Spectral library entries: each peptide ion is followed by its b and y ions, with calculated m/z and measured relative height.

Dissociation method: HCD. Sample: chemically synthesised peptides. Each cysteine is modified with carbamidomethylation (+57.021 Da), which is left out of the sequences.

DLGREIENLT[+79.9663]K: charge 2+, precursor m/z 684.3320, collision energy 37
927.453,100% b8
813.410,71% b7
147.113,45% y1
571.283,27% b5
1040.537,27% b9
229.118,13% b2
442.241,8% b4
407.209,6% b7²⁺
464.230,4% b8²⁺
286.140,2% b3
520.772,1% b9²⁺

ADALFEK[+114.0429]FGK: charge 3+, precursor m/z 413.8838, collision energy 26
869.452,100% y6
187.071,71% b2
722.383,66% y5
435.229,62% y6²⁺
593.341,55% y4
351.203,50% y3
258.108,41% b3
491.771,31% y7²⁺
204.134,30% y2
527.290,14% y8²⁺
147.113,13% y1
371.193,12% b4
584.803,9% y9²⁺
982.536,9% y7
297.174,3% y4²⁺
361.695,2% y5²⁺

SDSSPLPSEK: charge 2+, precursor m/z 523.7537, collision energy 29
670.377,100% y6
460.240,92% y4
757.409,45% y7
147.113,23% y1
290.098,21% b3
335.692,19% y6²⁺
377.130,16% b4
203.066,15% b2
573.324,9% y5
276.155,6% y2
363.187,6% y3
379.208,5% y7²⁺
959.468,5% y9

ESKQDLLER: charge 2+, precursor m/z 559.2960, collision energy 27
773.415,100% y6
645.357,72% y5
494.775,70% y8²⁺
451.259,67% y7²⁺
530.330,41% y4
417.246,26% y3
175.119,22% y1
304.162,16% y2
901.510,11% y7
473.235,9% b4
588.262,8% b5
345.177,5% b3
943.473,4% b8
217.082,3% b2
701.346,3% b6
814.430,2% b7

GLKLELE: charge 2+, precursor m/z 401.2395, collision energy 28
148.060,100% y1
541.334,65% b5
631.366,38% y5
412.292,25% b4
261.145,19% y2
654.419,16% b6
171.113,8% b2
299.208,6% b3
271.171,2% b5²⁺
390.187,2% y3
503.271,1% y4

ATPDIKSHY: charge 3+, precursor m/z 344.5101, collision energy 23
430.219,100% y7²⁺
173.092,11% b2
182.081,11% y1
324.179,11% y5²⁺
480.743,10% y8²⁺
762.378,9% y6
647.351,7% y5
534.267,5% y4
406.172,4% y3
319.140,2% y2
381.693,2% y6²⁺
859.431,1% y7

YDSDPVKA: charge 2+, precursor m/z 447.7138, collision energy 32
414.271,100% y4
218.150,93% y2
731.357,65% y7
279.098,51% b2
616.330,50% y6
481.157,10% b4
529.298,9% y5
317.218,7% y3
578.209,6% b5
366.130,5% b3
677.278,3% b6
207.639,2% y4²⁺

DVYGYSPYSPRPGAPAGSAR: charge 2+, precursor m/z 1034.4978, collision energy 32
976.984,100% y19²⁺
783.411,28% y9
175.119,23% y1
435.187,18% b4
692.360,16% y14²⁺
518.786,12% y11²⁺
558.299,12% y6
735.876,8% y15²⁺
215.103,7% b2
1285.585,7% b11
378.166,6% b3
927.450,6% y18²⁺
685.283,5% b6
845.918,5% y17²⁺
1893.877,5% b19
562.302,4% y12²⁺
598.251,4% b5
817.408,4% y16²⁺
246.156,3% y2
1510.696,3% b14
390.210,2% y4
629.337,2% y7
1032.431,2% b9
1678.786,2% b16
1470.745,1% y15
1735.807,1% b17

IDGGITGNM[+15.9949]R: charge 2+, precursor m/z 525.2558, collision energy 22
594.266,100% y5
821.393,38% y8
343.161,34% b4
229.118,31% b2
493.219,30% y4
456.245,22% b5
936.420,21% y9
411.200,15% y8²⁺
707.350,9% y6
468.714,8% y9²⁺
286.140,6% b3
764.372,6% y7
557.293,5% b6
436.197,3% y3
322.154,2% y2
354.179,2% y6²⁺
175.119,1% y1

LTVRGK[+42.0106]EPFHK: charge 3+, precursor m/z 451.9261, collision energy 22
620.844,100% y10²⁺
570.320,85% y9²⁺
215.139,12% b2
528.293,12% y4
413.743,7% b7²⁺
520.785,5% y8²⁺
264.650,4% y4²⁺
147.113,3% y1
349.221,3% b6²⁺
604.333,3% b10²⁺
826.478,3% b7
284.172,2% y2
657.336,2% y5
235.658,1% b4²⁺
697.436,1% b6

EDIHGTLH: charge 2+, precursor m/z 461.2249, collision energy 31
156.077,100% y1
282.648,58% y5²⁺
427.230,41% y4
564.289,27% y5
339.190,21% y6²⁺
245.077,19% b2
269.161,16% y2
495.220,7% b4
653.289,7% b6